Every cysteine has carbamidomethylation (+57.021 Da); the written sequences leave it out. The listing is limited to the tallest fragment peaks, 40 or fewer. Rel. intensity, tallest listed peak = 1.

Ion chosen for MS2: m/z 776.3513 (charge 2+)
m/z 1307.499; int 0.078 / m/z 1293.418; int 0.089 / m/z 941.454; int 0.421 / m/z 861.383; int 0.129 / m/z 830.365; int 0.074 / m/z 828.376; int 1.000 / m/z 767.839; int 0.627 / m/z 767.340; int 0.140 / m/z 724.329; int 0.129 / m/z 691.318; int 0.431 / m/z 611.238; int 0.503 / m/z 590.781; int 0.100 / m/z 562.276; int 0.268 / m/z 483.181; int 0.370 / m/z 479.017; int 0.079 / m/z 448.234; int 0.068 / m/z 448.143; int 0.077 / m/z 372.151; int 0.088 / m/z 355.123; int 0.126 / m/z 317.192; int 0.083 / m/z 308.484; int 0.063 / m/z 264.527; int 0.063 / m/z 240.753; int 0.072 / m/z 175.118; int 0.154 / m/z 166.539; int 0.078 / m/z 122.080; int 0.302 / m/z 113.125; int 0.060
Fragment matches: 175.118 = y1; 317.192 = y3; 448.234 = y4; 562.276 = y5; 691.318 = y6; 828.376 = y7; 941.454 = y8; 355.123 = b3; 483.181 = b4; 611.238 = b5; 724.329 = b6; 861.383 = b7; 590.781 = y10-NH3²⁺; 767.340 = precursor-H2O²⁺; 767.839 = precursor-NH3²⁺; 372.151 = NEQ internal
Possible peptides:
1. (pyro)-QNEQQLHENMAAR (confidence 99%)
Modifications: cyclisation to pyroglutamate on the N-terminus; Chemical formula: C62H98N22O23S; Monoisotopic mass: 1550.6896 Da; Bond coverage: 9 of 12; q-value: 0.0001; From protein: Ssl0467 protein (ssl0467, P73875); Location: 16-28; Order not shown by the fragments: Q1-E3

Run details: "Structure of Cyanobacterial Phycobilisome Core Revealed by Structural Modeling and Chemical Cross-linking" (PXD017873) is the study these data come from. The biological source of the sample is Synechocystis sp. PCC 6803 substr. GT-S. Experimental condition: treatment: BS3 chemical cross-linking. The peptides come from proteins digested with trypsin. The mass spectrometer used for acquisition was Q Exactive HF.